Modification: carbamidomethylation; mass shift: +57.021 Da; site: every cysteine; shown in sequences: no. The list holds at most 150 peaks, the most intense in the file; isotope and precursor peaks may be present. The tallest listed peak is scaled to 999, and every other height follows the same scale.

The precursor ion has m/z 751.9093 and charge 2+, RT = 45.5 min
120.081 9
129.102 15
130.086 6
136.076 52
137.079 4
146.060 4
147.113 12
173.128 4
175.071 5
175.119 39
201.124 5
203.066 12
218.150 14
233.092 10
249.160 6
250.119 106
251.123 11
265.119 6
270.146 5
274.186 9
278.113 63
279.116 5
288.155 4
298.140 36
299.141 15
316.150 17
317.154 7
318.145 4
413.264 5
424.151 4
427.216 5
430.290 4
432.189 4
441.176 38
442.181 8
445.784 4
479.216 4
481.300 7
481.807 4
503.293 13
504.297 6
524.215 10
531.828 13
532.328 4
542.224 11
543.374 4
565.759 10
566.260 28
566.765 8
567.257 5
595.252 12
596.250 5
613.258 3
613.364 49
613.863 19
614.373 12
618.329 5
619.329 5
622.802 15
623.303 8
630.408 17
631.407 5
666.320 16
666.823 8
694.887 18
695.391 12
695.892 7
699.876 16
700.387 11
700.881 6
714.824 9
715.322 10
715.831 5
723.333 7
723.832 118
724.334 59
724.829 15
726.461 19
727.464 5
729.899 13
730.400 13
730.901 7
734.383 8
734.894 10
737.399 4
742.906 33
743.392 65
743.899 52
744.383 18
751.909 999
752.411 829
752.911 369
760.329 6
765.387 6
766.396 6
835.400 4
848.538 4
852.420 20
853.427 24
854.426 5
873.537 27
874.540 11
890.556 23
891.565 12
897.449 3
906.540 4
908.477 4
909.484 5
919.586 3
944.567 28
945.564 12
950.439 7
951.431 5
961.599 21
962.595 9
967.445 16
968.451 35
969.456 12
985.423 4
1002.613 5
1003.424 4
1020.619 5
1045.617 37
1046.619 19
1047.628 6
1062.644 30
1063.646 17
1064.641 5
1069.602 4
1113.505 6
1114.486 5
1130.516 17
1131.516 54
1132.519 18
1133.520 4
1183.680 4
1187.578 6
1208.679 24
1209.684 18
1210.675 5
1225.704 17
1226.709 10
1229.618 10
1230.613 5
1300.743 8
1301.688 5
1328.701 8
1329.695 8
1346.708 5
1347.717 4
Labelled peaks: y1 +R (175.119); y2 +V (274.186); y3 +R (430.290); y4 +I (543.374); y5 +S (630.408); y7 +FL (890.556); y7++ (445.784); y8 +A (961.599); y8++ (481.300); y9 +T (1062.644); y9++ (531.828); y10 +Y (1225.704); y10++ (613.364); y11++ +Y (694.887); b2 +NY (278.113); b3 +Y (441.176); b4 +T (542.224); b5 +A (613.258); b6 +F (760.329); b10 (1229.618); b11 +V (1328.701); y3-NH3 (413.264); y6-NH3 (726.461); y7-NH3 (873.537); y8-NH3 (944.567); y9-NH3 (1045.617); y10-NH3 (1208.679); b3-NH3 (424.151); b4-H2O (524.215); b5-H2O (595.252); a2 (250.119); p-H2O++ (742.906); p-NH3++ (743.392); p++ (751.909); internal LS-CO (173.128); internal LS (201.124); internal YT (265.119); imm. F (120.081); imm. Y (136.076); imm. Y isotope (137.079); a2 isotope (251.123); b2 isotope (279.116); b3 isotope (442.181); y9++ isotope (532.328); b5-H2O isotope (596.250); y10++ isotope (613.863); y5 isotope (631.407); y11++ isotope (695.391); y11++ 2nd isotope (695.892); y6-NH3 isotope (727.464); p-NH3++ isotope (743.899); p++ isotope (752.411); p++ 2nd isotope (752.911); y7-NH3 isotope (874.540); y7 isotope (891.565); y8-NH3 isotope (945.564); y8 isotope (962.595); y9-NH3 isotope (1046.619); y9-NH3 2nd isotope (1047.628); y9 isotope (1063.646); y9 2nd isotope (1064.641); y10-NH3 isotope (1209.684); y10 isotope (1226.709); b10 isotope (1230.613); b11 isotope (1329.695)
Assignment: NYYTAFLSIRVR (99%)
Modifications: none; Molecular formula: C70H107N19O18; Theoretical neutral mass: 1501.8041 Da; Error: -0.1 ppm; Matched intensity: 77%; Bond coverage: 11 of 11; Stretches of unproven order: none

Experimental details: The sample: run type: standard. The method of fragmentation was HCD. The sample consists of synthetic peptides.